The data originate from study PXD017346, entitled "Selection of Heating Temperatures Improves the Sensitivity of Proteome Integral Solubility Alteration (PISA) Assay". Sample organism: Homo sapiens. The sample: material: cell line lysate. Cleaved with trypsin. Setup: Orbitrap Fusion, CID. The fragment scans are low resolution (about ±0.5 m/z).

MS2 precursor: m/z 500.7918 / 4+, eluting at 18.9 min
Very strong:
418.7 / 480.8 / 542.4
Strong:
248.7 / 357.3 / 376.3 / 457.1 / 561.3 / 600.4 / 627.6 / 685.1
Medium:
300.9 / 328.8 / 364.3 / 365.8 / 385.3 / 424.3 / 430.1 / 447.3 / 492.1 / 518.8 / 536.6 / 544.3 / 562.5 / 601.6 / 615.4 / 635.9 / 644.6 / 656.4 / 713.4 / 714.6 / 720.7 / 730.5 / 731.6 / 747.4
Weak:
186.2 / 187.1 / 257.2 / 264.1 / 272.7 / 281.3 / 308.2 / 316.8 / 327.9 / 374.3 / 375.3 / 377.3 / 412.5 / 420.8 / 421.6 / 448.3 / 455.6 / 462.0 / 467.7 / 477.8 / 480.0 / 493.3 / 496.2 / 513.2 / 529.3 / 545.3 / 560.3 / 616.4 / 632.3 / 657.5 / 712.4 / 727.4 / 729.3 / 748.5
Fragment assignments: 561.3 (y5+) | 747.4 (y6+ +W) | 656.4 (b4+) | 328.8 (b4++) | 627.6 (b10++) | 257.2 (y2-NH3+) | 544.3 (y5-NH3+) | 730.5 (y6-NH3+) | 720.7 (b11++ or y13-H2O++) | 545.3 (y5-NH3+ 13C) | 562.5 (y5+ 13C) | 657.5 (b4+ 13C) | 731.6 (y6-NH3+ 13C) | 748.5 (y6+ 13C)
ID: [TMT6plex]-SLLLSGQEVPWLSSVR
Estimated confidence: 80%
Runners-up: none
Measured neutral mass: 1999.138 Da